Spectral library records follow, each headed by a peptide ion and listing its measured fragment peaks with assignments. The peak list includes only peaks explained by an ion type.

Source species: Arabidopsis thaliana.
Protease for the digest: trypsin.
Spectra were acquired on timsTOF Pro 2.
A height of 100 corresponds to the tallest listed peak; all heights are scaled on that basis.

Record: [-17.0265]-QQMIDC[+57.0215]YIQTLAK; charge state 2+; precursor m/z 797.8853
240.102 | 20.65 (b2)
343.141 | 27.54 (a3)
371.141 | 100.00 (b3)
414.237 | 10.03 (int(QTLA))
432.281 | 7.28 (y4)
439.128 | 25.07 (int(DC[+57.0215]Y))
456.229 | 53.08 (a4)
484.220 | 48.88 (b4)
560.340 | 46.70 (y5)
582.220 | 7.77 (b5-NH3)
673.428 | 44.34 (y6)
678.344 | 8.16 (y11^2)
836.492 | 31.96 (y7)
996.503 | 22.72 (y8)
997.515 | 22.72 (y8 isotope)
1093.519 | 10.13 (y9-H2O)
1111.537 | 60.64 (y9)
1112.547 | 73.73 (y9 isotope)
Posterior probability: 99%